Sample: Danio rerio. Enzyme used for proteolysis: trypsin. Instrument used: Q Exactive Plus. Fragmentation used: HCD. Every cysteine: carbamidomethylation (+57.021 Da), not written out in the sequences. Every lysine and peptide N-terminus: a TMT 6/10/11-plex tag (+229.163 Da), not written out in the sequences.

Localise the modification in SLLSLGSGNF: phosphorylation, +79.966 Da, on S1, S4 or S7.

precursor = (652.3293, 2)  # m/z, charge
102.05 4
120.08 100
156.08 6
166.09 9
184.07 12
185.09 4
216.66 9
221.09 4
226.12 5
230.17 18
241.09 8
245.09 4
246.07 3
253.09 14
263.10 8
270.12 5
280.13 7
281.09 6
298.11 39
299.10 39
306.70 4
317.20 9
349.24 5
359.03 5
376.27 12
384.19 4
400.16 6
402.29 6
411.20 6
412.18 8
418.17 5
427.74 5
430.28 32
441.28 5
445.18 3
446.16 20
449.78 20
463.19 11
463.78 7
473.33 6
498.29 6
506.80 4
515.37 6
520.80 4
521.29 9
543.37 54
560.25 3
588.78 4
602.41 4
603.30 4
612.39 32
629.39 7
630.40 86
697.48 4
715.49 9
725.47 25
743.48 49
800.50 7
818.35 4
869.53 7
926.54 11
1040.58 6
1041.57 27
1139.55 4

Site: S7. Peptide: SLLSLGS(ph)GNF. Modification at S7 explains b4 at 630.40, b5 at 743.48 and b6 at 800.50; modification at S4 does not. b3 at 543.37, b4 at 630.40 and b5 at 743.48 will fit S7 but will not fit S1.

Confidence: 0.99
Peak identities:
166.09 → y1
280.13 → y2
317.20 → b1
430.28 → b2
543.37 → b3
630.40 → b4
743.48 → b5
800.50 → b6
263.10 → y2-NH3
463.19 → y5-H3PO4
612.39 → b4-H2O
725.47 → b5-H2O
869.53 → b7-H3PO4
926.54 → b8-H3PO4
1040.58 → b9-H3PO4
402.29 → a2
515.37 → a3
602.41 → a4
715.49 → a5
120.08 → immonium F
230.17 → intact tag